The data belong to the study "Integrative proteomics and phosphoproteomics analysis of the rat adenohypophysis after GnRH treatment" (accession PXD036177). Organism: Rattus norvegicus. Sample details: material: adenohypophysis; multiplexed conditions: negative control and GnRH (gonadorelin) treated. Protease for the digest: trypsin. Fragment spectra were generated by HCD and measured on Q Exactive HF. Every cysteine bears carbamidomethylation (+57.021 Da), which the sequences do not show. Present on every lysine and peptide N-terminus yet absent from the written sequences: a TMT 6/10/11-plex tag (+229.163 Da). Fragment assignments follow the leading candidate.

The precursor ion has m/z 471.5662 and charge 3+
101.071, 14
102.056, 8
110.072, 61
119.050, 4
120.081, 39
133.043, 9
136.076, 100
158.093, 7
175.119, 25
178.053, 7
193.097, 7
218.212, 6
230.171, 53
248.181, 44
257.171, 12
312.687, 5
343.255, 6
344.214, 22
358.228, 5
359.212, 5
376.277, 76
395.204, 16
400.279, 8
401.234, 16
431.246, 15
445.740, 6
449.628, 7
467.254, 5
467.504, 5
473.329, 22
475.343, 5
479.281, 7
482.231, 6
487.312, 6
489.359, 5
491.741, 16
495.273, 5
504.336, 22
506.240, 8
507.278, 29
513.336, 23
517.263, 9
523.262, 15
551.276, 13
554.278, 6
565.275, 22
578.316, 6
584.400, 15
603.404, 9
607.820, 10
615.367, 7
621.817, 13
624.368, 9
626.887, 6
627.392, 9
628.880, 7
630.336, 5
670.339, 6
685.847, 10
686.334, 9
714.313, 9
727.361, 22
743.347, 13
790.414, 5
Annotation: 175.119 -> y1 +R; 395.204 -> y3 +GY; 523.262 -> y4 +Q; 686.334 -> y5 +Y; 743.347 -> y6 +G; 344.214 -> b1 +N; 507.278 -> b2 +Y; 670.339 -> b3 +Y; 727.361 -> b4 +G; 158.093 -> y1-NH3; 506.240 -> y4-NH3; 479.281 -> a2; 101.071 -> Q immonium; 136.076 -> Y immonium; 230.171 -> tag ion
Rank 1: NYYGYQGYR (confidence 0.99)
Error: +3.1 ppm; Bonds covered: 7 of 8; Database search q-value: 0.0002; Protein: Heterogeneous nuclear ribonucleoprotein U-like protein 2 (Hnrnpul2, A6HZV0); Protein's organism: Rattus norvegicus; Neutral mass: 1411.677 Da